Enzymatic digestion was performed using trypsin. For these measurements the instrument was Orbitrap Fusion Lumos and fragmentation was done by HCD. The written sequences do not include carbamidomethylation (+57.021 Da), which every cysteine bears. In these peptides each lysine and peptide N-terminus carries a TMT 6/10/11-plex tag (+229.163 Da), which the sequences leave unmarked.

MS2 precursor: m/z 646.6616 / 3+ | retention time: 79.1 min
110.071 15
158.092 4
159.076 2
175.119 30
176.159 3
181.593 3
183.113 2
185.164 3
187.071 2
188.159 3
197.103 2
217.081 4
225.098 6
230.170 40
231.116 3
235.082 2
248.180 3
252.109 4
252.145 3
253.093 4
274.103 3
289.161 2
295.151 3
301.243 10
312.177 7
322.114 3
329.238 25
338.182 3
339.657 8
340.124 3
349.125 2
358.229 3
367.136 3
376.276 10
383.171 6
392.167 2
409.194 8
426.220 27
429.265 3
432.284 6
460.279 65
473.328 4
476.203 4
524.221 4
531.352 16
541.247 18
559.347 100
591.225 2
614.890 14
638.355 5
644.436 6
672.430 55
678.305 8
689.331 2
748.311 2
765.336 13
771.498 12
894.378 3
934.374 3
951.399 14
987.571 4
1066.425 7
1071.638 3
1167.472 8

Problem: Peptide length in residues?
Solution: It has 15 residues.

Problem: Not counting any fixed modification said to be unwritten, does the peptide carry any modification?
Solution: Modifications to report: none.

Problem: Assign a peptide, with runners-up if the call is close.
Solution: VMVIVTDGESHDNHR - firm

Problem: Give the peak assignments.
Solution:
559.347 → b3
460.279 → b2
672.430 → b4
230.170 → cleaved tag
175.119 → y1
426.220 → y3
329.238 → b1
541.247 → y4
531.352 → a3
110.071 → immonium H
951.399 → y8
765.336 → y6
771.498 → b5
301.243 → a1
678.305 → y5
1167.472 → y10
339.657 → y5++
409.194 → y3-NH3
312.177 → y2
1066.425 → y9
432.284 → a2
225.098 → int(SH)
383.171 → y6++
644.436 → a4
253.093 → int(HD)
252.109 → int(NH)
217.081 → int(TD)
158.092 → y1-NH3
524.221 → y4-NH3
987.571 → b7
476.203 → y8++
934.374 → y8-NH3
274.103 → int(TDG)
340.124 → int(SHD)
367.136 → int(HDN)
231.116 → int(MV)
322.114 → int(SHD-H2O)
295.151 → y2-NH3
894.378 → y7
159.076 → int(GE-CO)
748.311 → y6-NH3
187.071 → int(GE)
197.103 → int(SH-CO)

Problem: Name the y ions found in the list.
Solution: y1, y2, y3, y4, y5, y6, y7, y8, y9 and y10.

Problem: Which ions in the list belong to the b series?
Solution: b1, b2, b3, b4, b5 and b7.

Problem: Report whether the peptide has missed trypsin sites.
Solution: No, none.